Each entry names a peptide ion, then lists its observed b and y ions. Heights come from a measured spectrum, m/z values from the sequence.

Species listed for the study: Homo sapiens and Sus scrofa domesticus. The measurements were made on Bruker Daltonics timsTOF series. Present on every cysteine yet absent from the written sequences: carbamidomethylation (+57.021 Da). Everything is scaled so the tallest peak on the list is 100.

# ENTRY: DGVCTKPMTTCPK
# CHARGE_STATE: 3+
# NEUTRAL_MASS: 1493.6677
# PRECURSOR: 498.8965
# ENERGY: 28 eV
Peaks
(432.155;39) "b4"; (505.244;83) "y4"; (532.267;20) "y9(2+)"; (606.292;55) "y5"; (612.283;82) "y10(2+)"; (737.332;100) "y6"; (834.385;62) "y7"
//

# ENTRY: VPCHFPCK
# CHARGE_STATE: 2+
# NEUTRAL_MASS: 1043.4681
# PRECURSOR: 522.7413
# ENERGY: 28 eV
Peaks
(307.143;94) "y2"; (404.196;95) "y3"; (551.265;25) "y4"; (641.286;52) "b5"; (688.324;100) "y5"; (738.339;74) "b6"; (848.354;99) "y6"; (945.407;57) "y7"
//

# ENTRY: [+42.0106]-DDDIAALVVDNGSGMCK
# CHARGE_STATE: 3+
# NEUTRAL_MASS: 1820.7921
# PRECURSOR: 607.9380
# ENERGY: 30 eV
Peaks
(273.072;27) "b2"; (307.143;58) "y2"; (388.099;30) "b3"; (438.184;33) "y3"; (495.205;45) "y4"; (501.183;59) "b4"; (533.736;99) "y10(2+)"; (572.220;39) "b5";
(582.237;63) "y5"; (639.259;44) "y6"; (643.257;61) "b6"; (753.302;100) "y7"; (855.409;40) "b8"; (868.329;73) "y8"; (967.397;54) "y9"; (1066.466;20) "y10";
(1250.587;39) "y12"
//

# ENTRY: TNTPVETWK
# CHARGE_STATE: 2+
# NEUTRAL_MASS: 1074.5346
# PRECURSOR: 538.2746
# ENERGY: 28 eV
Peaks
(216.098;100) "b2"; (317.146;37) "b3"; (333.192;20) "y2"; (434.240;56) "y3"; (563.282;45) "y4"; (759.404;44) "y6"; (860.451;78) "y7"
//

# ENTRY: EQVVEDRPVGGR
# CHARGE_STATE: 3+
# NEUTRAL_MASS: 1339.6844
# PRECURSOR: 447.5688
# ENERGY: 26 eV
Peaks
(289.162;22) "y3"; (321.196;28) "y6(2+)"; (378.709;29) "y7(2+)"; (443.230;11) "y8(2+)"; (485.283;69) "y5"; (492.765;55) "y9(2+)"; (542.299;100) "y10(2+)"; (606.328;15) "y11(2+)";
(885.454;14) "y8"
//

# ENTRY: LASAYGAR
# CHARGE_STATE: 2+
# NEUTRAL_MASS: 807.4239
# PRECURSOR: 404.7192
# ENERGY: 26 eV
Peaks
(272.160;13) "b3"; (303.178;12) "y3"; (466.241;21) "y4"; (506.261;11) "b5"; (537.278;51) "y5"; (624.310;100) "y6"; (695.347;18) "y7"
//

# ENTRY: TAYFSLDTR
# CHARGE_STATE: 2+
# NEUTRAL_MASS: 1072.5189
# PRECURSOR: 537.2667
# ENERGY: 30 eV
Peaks
(276.167;42) "y2"; (336.155;63) "b3"; (504.278;30) "y4"; (591.310;97) "y5"; (738.378;100) "y6"; (798.367;11) "b7"; (901.441;39) "y7"; (972.479;10) "y8"
//

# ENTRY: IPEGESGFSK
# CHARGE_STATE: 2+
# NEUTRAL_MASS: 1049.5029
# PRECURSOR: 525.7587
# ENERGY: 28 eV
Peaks
(340.187;60) "b3"; (525.267;71) "y5"; (526.251;100) "b5"; (670.304;56) "b7"; (711.331;100) "y7"; (840.373;70) "y8"; (937.426;44) "y9"
//

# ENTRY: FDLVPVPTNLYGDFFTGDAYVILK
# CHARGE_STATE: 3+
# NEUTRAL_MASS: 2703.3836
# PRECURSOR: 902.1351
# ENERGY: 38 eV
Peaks
(260.197;59) "y2"; (263.103;76) "b2"; (373.281;60) "y3"; (376.187;88) "b3"; (475.255;73) "b4"; (572.308;55) "b5"; (671.376;88) "b6"; (706.450;50) "y6";
(768.429;26) "b7"; (804.901;100) "y14(2+)"; (821.477;29) "y7"; (878.498;30) "y8"; (918.464;55) "y16(2+)"; (979.546;50) "y9"; (1017.515;43) "y18(2+)"; (1067.049;54) "y19(2+)";
(1115.575;53) "y20(2+)"; (1126.614;55) "y10"; (1259.667;47) "b11"
//